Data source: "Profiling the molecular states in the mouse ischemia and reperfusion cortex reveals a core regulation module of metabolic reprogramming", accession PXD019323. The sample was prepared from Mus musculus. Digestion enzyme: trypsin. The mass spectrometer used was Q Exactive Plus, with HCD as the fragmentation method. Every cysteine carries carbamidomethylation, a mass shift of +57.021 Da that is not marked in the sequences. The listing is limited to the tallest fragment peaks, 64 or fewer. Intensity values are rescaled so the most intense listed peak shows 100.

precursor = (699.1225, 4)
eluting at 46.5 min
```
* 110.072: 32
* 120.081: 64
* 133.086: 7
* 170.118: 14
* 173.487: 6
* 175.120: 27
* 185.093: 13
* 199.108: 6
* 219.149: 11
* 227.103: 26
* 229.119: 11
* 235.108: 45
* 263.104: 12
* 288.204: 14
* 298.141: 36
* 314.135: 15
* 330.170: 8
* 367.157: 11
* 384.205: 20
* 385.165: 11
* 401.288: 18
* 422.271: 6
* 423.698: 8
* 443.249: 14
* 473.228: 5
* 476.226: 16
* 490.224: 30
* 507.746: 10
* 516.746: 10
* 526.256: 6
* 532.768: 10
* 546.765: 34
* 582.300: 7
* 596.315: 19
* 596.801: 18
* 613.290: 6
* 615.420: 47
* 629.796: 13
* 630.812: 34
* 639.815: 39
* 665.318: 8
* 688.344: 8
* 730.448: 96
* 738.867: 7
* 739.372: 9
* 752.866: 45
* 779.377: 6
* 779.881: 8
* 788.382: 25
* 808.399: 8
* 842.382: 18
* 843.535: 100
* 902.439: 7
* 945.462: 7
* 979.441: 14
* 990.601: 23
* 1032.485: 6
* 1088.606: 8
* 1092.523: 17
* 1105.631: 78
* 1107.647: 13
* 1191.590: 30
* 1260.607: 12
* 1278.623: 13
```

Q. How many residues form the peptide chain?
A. Residues: 23.

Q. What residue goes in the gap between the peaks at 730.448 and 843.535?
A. Delta = 113.087; match: leucine or isoleucine (L/I) (residue mass 113.084).

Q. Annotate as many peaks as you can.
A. y1+ (175.120) | y2+ (288.204) | y3+ (401.288) | y4+ (615.420) | y5+ (730.448) | y6+ (843.535) | y6++ (422.271) | y7+ (990.601) | y8+ (1105.631) | b3+ (384.205) | b7+ (842.382) | b8+ (979.441) | b8++ (490.224) | b9+ (1092.523) | b9++ (546.765) | b10+ (1191.590) | b11+ (1278.623) | b11++ (639.815) | b12++ (688.344) | b13++ (752.866) | b14++ (788.382) | b16++ (902.439) | y8-NH3+ (1088.606) | b11-H2O+ (1260.607) | b11-H2O++ (630.812) | b14-H2O++ (779.377) | a2+ (219.149) | int. SP (185.093) | int. PE-CO (199.108) | int. PE (227.103) | int. LD (229.119) | int. DF-CO (235.108) | int. DF (263.104) | int. PEA (298.141) | int. SPE (314.135) | int. LDK(+86.04) (443.249) | int. PEALD (526.256) | imm. H (110.072) | imm. F (120.081) | b14-H2O++ M+1 (779.881)

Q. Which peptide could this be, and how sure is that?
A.
1. FVHSENQHLVSPEALDFLDK(+86.04)LLR	90%

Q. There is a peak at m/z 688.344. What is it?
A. m/z 688.344 is identified as b12++, representing the first 12 residues (FVHSENQHLVSP), charge 2+.

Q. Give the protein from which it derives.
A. Casein kinase II subunit alpha (Csnk2a1, Q60737), residues 284 to 306.

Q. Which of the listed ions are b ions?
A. b3, b7, b8, b9, b10, b11, b12, b13, b14 and b16.